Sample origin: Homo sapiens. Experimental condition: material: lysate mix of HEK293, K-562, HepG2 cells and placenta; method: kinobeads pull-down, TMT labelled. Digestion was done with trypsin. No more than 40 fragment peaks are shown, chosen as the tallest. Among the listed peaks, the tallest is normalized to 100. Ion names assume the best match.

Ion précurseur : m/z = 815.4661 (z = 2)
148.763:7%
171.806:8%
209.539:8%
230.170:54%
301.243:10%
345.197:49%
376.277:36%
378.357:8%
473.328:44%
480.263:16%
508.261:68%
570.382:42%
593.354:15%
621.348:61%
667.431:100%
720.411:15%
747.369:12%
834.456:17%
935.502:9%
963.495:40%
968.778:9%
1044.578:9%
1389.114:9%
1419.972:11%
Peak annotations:
376.277  y1
473.328  y2
570.382  y3
667.431  y4
345.197  b1
508.261  b2
621.348  b3
720.411  b4
834.456  b5
963.495  b6
480.263  a2
593.354  a3
935.502  a6
230.170  tag ion
Best match: (tmt)-DYIVNEPPPK(tmt)
Conf.: confident
Elemental formula: C70[13C]8H122N14[15N]2O21 | Calculated monoisotopic mass: 1628.9180 Da | Error: -0.2 ppm | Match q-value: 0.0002